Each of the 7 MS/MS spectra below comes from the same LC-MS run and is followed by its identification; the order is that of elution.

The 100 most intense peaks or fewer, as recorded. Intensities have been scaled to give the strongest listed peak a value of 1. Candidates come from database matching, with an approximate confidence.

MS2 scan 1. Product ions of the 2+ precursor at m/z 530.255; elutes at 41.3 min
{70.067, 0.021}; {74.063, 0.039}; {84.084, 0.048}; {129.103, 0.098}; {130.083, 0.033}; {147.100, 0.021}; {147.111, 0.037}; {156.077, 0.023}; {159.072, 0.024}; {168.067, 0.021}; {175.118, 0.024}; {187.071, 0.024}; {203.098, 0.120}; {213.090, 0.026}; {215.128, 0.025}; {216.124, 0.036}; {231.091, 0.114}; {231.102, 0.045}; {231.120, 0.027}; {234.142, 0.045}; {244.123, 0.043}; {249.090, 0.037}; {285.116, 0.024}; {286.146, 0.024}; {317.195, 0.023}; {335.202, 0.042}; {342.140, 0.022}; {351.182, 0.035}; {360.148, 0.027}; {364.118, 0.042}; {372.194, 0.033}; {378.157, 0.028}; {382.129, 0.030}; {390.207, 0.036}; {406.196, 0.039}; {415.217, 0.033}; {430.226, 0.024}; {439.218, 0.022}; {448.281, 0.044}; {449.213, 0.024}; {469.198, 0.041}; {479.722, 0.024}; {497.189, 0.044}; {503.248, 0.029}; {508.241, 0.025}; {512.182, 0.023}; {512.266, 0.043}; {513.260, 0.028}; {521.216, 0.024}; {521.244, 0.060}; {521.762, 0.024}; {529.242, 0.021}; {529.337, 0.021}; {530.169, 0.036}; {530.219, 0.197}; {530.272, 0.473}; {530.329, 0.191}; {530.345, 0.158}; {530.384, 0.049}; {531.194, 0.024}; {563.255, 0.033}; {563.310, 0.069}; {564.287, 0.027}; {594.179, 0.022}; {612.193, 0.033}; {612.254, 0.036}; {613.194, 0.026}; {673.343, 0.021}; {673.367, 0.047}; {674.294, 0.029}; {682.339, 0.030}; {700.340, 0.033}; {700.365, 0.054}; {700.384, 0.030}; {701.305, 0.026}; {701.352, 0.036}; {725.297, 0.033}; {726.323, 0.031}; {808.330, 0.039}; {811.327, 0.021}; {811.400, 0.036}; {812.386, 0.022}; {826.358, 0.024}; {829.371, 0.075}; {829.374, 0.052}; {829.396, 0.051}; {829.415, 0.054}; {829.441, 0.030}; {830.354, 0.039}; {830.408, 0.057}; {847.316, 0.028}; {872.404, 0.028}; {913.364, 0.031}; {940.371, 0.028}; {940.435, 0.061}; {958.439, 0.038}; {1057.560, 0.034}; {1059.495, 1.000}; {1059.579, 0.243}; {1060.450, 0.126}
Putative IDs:
1) TEEHDLTSK, probability 99%
Protein match: Aminopeptidase (Lreu_1881, A5VMP4)
Fragment ions: 1059.495 prec, 203.098 a2, 129.103 y1-18, 563.310 y5, 940.435 y8-18, 521.244 prec-18^2+, 700.365 y6, 829.396 y7, 231.102 b2, 234.142 y2, 448.281 y4, 497.189 b4, 364.118 internal EHD-18, 335.202 y3, 469.198 a4, 74.063 a1, 406.196 y7-18^2+, 808.330 b7-18, 958.439 y8, 147.111 y1, 216.124 y4-17^2+, 811.400 y7-18, 130.083 y1-17, 415.217 y7^2+, 725.297 b6, 913.364 b8, 382.129 internal EHD, 682.339 y6-18, 360.148 b3, 213.090 b2-18, 479.722 y8^2+, 826.358 b7, 342.140 b3-18, 812.386 y7-17

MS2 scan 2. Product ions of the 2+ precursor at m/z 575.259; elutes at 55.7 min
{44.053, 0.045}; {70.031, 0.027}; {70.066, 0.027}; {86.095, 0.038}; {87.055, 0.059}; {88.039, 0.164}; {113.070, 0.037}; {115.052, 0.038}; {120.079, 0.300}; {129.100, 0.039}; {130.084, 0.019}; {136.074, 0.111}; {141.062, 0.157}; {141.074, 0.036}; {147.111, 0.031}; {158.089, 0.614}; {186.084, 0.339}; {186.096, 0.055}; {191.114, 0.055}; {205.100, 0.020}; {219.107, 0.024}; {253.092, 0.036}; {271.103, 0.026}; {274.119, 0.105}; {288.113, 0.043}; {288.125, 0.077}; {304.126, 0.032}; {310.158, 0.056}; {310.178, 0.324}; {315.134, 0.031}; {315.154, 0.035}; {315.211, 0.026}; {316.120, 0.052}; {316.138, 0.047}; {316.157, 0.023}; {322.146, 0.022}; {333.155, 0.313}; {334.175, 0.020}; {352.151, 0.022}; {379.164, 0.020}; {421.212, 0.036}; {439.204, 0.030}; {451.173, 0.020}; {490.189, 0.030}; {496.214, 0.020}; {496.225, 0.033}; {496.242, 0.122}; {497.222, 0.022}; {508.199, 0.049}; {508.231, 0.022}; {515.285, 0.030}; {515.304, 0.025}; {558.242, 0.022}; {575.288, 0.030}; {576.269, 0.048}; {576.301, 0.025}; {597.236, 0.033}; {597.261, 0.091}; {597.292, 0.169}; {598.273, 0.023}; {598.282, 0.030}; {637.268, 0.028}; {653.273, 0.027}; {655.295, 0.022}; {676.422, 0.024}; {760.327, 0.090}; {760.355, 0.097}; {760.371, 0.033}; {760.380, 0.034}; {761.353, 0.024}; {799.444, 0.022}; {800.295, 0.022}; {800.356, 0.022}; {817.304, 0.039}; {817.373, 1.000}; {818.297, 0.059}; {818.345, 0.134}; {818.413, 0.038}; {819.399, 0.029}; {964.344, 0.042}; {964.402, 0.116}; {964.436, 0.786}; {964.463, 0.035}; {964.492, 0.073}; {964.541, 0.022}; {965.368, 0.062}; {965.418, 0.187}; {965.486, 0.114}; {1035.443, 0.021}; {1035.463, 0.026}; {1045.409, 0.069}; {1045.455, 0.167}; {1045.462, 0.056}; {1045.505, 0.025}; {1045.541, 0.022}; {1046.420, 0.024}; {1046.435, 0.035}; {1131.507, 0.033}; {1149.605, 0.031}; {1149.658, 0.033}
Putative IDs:
1) NAFGYTGEYK, probability 99%
Protein match: Purine nucleoside phosphorylase DeoD-type (deoD, A5VHR2)
Fragment ions: 817.373 y7, 964.436 y8, 158.089 a2, 186.084 b2, 310.178 y2, 333.155 b3, 120.079 Imm-F, 597.292 y5, 496.242 y4, 136.074 Imm-Y, 760.355 y6, 87.055 a1, 316.138 b3-17, 129.100 y1-18, 421.212 y3-18, 315.154 b3-18, 147.111 y1, 439.204 y3, 637.268 b6-17, 1035.463 y9, 761.353 y6 13C, 800.356 y7-17, 205.100 internal FG, 379.164 internal GYTG, 130.084 y1-17

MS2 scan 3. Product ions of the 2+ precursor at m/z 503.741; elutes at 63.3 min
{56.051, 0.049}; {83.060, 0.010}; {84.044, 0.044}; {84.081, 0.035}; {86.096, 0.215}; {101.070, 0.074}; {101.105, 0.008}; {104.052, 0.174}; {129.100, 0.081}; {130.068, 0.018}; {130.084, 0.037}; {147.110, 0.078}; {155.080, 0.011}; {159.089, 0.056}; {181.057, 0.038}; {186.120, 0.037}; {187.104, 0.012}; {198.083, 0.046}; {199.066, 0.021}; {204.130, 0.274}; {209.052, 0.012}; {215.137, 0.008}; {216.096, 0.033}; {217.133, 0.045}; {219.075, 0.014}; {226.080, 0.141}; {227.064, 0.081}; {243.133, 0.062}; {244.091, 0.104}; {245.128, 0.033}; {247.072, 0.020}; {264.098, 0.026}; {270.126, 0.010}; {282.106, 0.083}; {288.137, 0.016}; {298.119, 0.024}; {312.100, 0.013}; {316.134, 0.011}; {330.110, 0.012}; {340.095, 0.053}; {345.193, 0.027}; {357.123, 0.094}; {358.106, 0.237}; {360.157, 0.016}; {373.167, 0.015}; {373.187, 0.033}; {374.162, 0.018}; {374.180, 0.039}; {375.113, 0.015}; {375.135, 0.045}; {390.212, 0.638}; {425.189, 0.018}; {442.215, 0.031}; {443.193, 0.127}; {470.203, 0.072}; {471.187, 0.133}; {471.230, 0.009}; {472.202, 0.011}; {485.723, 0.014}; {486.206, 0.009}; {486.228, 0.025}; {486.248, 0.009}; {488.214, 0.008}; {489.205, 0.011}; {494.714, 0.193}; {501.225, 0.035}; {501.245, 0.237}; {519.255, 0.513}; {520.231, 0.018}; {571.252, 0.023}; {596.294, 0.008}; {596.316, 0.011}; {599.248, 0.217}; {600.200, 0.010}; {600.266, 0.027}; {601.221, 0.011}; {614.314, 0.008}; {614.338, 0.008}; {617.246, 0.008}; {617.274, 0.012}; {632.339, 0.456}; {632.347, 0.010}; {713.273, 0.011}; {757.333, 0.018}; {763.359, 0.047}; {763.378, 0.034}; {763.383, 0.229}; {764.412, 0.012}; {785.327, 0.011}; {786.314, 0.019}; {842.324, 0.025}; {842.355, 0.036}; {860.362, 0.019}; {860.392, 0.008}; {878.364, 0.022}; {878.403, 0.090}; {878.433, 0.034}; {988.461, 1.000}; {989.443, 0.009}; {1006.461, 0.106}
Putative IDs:
1) QDMLEWGK, probability 99%
Fragment ions: 390.212 y3, 519.255 y4, 632.339 y5, 204.130 y2, 501.245 y4-18, 358.106 b3-17, 599.248 b5-18, 86.096 Imm-L/I, 104.052 Imm-M, 226.080 b2-18, 471.187 b4-17, 1006.461 prec, 244.091 b2, 357.123 b3-18, 878.403 y7, 129.100 y1-18, 227.064 b2-17, 147.110 y1, 101.070 a1, 470.203 b4-18, 243.133 internal LE, 159.089 Imm-W, 217.133 internal ML-28, 375.135 b3, 84.044 Imm-E-18, 186.120 y2-18, 130.084 y1-17, 842.355 b7-18, 84.081 Imm-K-17, 763.378 y6, 216.096 a2, 245.128 internal ML, 373.187 y3-17, 486.228 internal LEWG, 247.072 internal DM, 860.362 b7, 786.314 b6-17, 360.157 internal DML, 219.075 internal DM-28, 187.104 y2-17, 617.274 b5, 489.205 internal DMLE, 785.327 b6-18, 614.338 y5-18, 860.392 y7-18, 101.105 Imm-K, 215.137 internal LE-28, 488.214 b4

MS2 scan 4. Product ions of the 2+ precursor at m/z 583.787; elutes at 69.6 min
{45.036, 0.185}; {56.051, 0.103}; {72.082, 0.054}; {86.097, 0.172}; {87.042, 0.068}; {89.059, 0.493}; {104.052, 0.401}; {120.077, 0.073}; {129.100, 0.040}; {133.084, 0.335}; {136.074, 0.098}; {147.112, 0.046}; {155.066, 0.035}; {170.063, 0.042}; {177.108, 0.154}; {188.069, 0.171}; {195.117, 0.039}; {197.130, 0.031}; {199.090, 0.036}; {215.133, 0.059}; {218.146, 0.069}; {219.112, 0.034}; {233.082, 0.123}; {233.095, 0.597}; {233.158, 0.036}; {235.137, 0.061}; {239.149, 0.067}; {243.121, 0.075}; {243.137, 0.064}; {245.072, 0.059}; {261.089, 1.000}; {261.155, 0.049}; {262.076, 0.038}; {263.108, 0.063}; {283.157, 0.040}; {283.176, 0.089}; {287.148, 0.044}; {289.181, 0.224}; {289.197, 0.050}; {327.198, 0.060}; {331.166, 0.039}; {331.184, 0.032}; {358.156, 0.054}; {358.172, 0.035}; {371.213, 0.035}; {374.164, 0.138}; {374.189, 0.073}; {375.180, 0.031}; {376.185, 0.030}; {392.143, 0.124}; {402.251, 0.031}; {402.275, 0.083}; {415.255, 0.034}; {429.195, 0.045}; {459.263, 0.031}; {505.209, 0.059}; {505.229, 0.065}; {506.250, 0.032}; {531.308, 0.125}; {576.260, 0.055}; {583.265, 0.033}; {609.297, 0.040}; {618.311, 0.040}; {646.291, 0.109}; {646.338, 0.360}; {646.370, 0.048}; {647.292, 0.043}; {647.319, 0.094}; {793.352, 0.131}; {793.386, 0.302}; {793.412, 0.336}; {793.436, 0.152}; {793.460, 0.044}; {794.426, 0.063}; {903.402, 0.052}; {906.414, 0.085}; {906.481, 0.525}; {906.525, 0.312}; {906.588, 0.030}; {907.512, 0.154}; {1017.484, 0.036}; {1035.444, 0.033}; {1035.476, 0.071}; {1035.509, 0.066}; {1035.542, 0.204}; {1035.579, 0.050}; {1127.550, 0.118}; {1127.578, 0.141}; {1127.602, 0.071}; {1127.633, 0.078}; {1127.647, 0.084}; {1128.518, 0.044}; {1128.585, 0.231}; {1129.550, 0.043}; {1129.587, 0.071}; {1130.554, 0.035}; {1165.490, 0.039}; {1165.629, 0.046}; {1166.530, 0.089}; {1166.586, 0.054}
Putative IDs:
1) MELFDEIAAK, probability 99%
Protein match: Phosphate acetyltransferase (Lreu_0398, A5VIJ3)
Fragment ions: 261.089 b2, 233.095 a2, 906.481 y8, 104.052 Imm-M, 646.338 y6, 793.412 y7, 289.181 y3, 1035.542 y9, 86.097 Imm-L/I, 374.164 b3, 531.308 y5, 392.143 internal FDE, 402.275 y4, 120.077 Imm-F, 218.146 y2, 505.229 internal ELFD, 794.426 y7 13C, 358.156 internal DEI, 147.112 y1, 429.195 internal DEIA, 129.100 y1-18, 1017.484 y9-18, 376.185 internal LFD

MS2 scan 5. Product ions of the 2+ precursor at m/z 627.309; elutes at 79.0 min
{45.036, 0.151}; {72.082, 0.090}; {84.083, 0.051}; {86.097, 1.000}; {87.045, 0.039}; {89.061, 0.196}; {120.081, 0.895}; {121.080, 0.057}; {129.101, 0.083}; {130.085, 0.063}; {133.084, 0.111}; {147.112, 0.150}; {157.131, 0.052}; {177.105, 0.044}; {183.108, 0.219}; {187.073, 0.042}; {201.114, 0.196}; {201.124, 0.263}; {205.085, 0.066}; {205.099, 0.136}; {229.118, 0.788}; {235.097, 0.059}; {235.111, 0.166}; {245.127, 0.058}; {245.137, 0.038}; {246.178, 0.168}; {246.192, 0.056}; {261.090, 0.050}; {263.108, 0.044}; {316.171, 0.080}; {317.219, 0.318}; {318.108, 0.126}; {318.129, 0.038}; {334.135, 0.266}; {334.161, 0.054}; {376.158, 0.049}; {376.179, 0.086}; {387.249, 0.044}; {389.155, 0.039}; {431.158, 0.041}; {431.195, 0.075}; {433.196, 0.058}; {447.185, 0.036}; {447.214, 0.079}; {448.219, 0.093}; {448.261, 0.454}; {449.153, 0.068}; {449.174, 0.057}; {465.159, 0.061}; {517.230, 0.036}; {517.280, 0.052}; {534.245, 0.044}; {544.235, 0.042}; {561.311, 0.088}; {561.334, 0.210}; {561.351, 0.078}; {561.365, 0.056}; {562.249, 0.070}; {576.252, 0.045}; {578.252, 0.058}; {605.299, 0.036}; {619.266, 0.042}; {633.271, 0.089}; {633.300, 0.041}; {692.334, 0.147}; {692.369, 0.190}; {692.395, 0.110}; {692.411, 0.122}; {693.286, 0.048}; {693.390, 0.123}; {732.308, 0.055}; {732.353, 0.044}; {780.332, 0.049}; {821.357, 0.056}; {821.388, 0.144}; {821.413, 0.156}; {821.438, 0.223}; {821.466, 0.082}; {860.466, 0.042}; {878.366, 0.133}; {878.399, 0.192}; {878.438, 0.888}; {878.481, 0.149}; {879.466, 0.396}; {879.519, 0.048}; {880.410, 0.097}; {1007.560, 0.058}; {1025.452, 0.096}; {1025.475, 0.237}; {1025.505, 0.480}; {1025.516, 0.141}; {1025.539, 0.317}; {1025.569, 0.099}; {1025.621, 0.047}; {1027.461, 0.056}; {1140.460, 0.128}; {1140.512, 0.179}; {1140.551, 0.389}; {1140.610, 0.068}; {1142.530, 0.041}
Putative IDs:
1) LDFGEMIMAVK, probability 99%
Protein match: Glycerol dehydratase (Lreu_1747, A5VMB2)
Fragment ions: 86.097 Imm-L/I, 120.081 Imm-F, 878.438 y8, 229.118 b2, 448.261 y4, 1140.551 y10, 317.219 y3, 334.135 internal FGE, 201.124 a2, 821.438 y7, 246.178 y2, 147.112 y1, 1025.516 y9, 205.099 internal FG, 318.108 internal GEM, 692.395 y6, 72.082 Imm-V, 376.179 b3, 129.101 y1-18, 316.171 internal IMA, 447.214 internal MIMA, 561.351 y5, 431.195 internal GEMI, 562.249 b5, 130.085 y1-17, 245.127 internal MI, 433.196 b4, 84.083 Imm-K-17, 261.090 internal EM, 693.286 b6, 177.105 internal FG-28, 187.073 internal GE, 544.235 b5-18, 860.466 y8-18

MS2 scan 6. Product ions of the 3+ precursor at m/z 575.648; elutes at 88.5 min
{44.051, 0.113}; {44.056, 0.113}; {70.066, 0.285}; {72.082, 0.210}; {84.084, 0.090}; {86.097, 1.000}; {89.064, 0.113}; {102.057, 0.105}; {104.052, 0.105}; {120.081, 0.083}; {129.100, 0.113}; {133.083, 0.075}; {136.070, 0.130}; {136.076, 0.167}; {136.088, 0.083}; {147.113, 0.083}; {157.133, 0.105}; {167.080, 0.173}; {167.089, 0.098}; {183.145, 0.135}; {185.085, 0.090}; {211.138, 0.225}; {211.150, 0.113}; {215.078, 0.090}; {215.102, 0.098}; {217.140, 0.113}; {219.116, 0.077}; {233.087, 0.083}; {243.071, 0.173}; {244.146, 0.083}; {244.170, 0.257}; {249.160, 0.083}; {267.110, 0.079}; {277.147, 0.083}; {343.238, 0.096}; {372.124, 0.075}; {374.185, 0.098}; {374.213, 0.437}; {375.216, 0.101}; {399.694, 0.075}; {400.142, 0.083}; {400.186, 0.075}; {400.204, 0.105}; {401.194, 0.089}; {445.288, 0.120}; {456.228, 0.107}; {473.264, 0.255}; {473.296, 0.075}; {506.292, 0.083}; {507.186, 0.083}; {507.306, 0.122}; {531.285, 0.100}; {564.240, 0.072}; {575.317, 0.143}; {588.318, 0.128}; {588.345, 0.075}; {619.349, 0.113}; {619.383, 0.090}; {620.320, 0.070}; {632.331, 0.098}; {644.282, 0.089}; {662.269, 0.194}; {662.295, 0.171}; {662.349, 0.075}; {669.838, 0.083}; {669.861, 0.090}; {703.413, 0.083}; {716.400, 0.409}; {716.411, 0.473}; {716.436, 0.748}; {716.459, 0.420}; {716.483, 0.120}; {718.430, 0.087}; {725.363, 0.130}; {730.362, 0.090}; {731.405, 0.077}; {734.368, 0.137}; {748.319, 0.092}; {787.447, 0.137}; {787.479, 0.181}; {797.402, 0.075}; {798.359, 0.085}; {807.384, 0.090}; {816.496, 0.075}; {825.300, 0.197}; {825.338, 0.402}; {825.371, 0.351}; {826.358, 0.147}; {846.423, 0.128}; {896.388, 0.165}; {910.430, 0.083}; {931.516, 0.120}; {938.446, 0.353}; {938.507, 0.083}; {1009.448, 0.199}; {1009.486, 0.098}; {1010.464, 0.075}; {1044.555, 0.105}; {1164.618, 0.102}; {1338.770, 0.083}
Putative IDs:
1) YVHFDYLAPLYVPK, probability 99%
Protein match: Dipeptidase, putative (Lreu_1544, A5VLR5)
Fragment ions: 86.097 Imm-L/I, 716.436 y6, 374.213 internal PLY, 938.446 b7, 825.371 b6, 70.066 Imm-P, 244.170 y2, 72.082 Imm-V, 787.479 y7, 662.295 b5, 136.076 Imm-Y, 400.204 b3, 375.216 internal PLY 13C, 1009.486 b8, 343.238 y3, 84.084 Imm-K-17, 619.383 y5, 644.282 b5-18, 120.081 Imm-F, 147.113 y1, 506.292 y4

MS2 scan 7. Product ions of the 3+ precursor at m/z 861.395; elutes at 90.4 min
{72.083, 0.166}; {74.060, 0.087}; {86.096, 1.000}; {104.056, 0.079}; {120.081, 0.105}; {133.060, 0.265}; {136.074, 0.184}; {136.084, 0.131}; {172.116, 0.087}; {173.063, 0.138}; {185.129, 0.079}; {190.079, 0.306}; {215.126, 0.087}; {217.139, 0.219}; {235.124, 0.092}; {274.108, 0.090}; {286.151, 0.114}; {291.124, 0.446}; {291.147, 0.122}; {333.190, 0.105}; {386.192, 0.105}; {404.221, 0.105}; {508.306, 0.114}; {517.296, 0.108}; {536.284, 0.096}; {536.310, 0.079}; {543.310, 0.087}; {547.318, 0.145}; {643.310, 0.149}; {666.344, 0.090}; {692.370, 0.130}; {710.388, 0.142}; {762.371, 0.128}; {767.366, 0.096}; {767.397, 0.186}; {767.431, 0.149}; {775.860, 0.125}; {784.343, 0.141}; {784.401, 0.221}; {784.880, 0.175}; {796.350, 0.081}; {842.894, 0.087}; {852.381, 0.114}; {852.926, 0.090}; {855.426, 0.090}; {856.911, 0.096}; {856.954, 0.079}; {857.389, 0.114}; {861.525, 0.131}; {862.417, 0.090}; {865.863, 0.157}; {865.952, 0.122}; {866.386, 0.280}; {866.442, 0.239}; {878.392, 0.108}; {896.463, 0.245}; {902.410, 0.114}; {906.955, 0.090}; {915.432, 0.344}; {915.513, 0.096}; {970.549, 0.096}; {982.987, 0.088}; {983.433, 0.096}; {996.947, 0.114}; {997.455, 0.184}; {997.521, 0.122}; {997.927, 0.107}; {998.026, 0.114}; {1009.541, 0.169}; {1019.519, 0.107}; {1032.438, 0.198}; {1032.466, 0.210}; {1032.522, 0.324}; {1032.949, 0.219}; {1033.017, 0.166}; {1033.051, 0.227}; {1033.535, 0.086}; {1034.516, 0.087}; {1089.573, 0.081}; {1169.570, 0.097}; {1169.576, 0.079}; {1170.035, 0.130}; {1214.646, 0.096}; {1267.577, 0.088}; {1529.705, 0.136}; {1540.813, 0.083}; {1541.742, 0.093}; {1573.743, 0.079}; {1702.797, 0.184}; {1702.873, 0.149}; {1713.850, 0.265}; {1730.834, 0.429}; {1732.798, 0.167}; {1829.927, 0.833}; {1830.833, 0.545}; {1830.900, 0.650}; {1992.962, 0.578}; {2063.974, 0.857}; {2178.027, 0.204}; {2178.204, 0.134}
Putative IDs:
1) MIDSQLSEHQAEGFLEGYTLTGR, probability 90%
Protein match: Phosphoketolase (Lreu_1686, A5VM51)
Fragment ions: 86.096 Imm-L/I, 896.463 y8, 217.139 a2, 767.397 y7, 136.074 Imm-Y, 1009.541 y9, 547.318 y5, 710.388 y6, 692.370 y6-18, 762.371 y14-18^2+, 120.081 Imm-F, 333.190 y3, 1169.570 b10, 1541.742 y14, 855.426 prec-18^3+, 74.060 Imm-T, 215.126 y4-17^2+, 1573.743 b14, 104.056 a1

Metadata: Enzyme used for proteolysis: trypsin. Instrument used: TripleTOF 5600.